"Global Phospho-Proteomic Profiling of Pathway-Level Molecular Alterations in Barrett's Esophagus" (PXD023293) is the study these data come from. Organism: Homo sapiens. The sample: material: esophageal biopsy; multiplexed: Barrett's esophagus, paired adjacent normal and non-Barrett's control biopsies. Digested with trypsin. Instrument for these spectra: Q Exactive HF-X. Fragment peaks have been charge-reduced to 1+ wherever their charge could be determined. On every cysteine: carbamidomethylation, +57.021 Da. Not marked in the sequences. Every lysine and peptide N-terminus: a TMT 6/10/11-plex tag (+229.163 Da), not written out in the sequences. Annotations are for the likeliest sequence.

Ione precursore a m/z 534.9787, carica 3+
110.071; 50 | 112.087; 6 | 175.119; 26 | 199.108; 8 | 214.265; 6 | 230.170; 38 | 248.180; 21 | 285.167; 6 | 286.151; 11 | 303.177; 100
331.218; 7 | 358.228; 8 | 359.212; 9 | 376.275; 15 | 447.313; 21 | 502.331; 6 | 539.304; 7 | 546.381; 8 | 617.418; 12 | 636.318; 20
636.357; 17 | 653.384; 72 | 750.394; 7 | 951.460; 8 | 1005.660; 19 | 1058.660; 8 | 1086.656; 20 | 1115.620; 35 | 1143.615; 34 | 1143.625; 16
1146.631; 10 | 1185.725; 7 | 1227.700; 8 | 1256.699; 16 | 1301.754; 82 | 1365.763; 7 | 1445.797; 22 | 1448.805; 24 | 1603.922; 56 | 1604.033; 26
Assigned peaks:
175.119	y1+ +R
303.177	y2+ +Q
359.212	b1+ +E
1086.656	b5+
1185.725	b6+ +V
285.167	y2-H2O+
286.151	y2-NH3+
331.218	a1+
1058.660	a5+
112.087	imm(R-NH3)
230.170	tag ion
Putative peptide: ELQKEVDQR (99%)
Molecular formula: C63[13C]8H121N17[15N]2O22; Monoisotopic mass: 1601.9143 Da; Share of listed intensity explained: 27%; Protein: Cdc42-interacting protein 4 (TRIP10, Q15642); Residues: 413-421; Neutral mass: 1601.914 Da; Order taken from the database: L2-E5